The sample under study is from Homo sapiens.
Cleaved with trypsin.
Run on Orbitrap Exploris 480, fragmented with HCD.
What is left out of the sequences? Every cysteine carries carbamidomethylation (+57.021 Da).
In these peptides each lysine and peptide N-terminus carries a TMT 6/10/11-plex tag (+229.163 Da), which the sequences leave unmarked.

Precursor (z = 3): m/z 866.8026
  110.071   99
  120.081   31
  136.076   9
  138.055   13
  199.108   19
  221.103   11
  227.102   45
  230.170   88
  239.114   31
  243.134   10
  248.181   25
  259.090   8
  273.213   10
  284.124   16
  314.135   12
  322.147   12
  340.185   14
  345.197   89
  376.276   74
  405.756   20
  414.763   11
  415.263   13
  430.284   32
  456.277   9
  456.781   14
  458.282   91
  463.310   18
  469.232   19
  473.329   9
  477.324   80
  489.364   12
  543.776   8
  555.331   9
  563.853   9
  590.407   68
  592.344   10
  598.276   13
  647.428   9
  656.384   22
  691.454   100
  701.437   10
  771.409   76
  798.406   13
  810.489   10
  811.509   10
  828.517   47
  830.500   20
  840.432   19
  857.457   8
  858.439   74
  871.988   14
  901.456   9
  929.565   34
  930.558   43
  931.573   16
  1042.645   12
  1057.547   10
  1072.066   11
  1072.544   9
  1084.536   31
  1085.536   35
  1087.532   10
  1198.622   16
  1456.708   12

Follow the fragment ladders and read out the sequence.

The neutral mass is 2597.386 Da for the 3+ precursor at m/z 866.8026.

Starting from water plus a proton (19.018), the y series reads from the C-terminus:
y1 376.276: +357.258 = K(+229.16)
y2 477.324: +101.048 = T
y3 590.407: +113.083 = L/I
y4 691.454: +101.047 = T
y5 828.517: +137.063 = H
y6 929.565: +101.048 = T
y7 1042.645: +113.080 = L/I
Between the last y ion and the whole peptide (MH+): 1555.75 = a gap of unknown composition

The b ions, taken from the N-terminus, build up from a proton (1.007):
b1 345.197: +344.190 = D with the terminal +229.16
b2 458.282: +113.085 = L/I
b3 555.331: +97.049 = P
b4 656.384: +101.053 = T
b5 771.409: +115.025 = perhaps D
b6 858.439: +87.030 = S
b8 1084.536: +226.097 = a mass that would fit E + P

Across the two ladders, b 1084.536 to the complement of y 1042.645: 472.22 = a gap of unknown composition

These singly charged ions give only part of the sequence: DLPT[115.025 Da]S[226.097 Da][472.22 Da]LTHTLTK. Each L may be isoleucine.

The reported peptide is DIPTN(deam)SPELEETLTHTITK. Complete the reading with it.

115.025 = N(deam) (calculated 115.027)
226.097 = PE (calculated 226.095)
472.22 = LEET (calculated 472.217)
Calculated mass 2597.384 Da; observed 2597.386 Da.

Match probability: 99%
Fragment matches:
* 691.454 = y(4)
* 110.071 = H immonium
* 458.282 = b(2)
* 345.197 = b(1)
* 230.170 = cleaved tag
* 477.324 = y(2)
* 771.409 = b(5)
* 858.439 = b(6)
* 376.276 = y(1)
* 590.407 = y(3)
* 828.517 = y(5)
* 227.102 = internal PE
* 1085.536 = b(8) M+1
* 929.565 = y(6)
* 430.284 = a(2)
* 239.114 = internal TH
* 1084.536 = b(8)
* 656.384 = b(4)
* 405.756 = y(5)-H2O^2+
* 840.432 = b(6)-H2O
* 469.232 = internal PELE
* 199.108 = internal PT
* 340.185 = internal PEL
* 598.276 = internal PELEE
* 314.135 = internal PTN(deam)
* 1042.645 = y(7)
* 221.103 = internal TH-H2O
* 414.763 = y(5)^2+
* 243.134 = internal EL
* 456.277 = y(6)-H2O^2+
* 555.331 = b(3)
* 259.090 = internal EE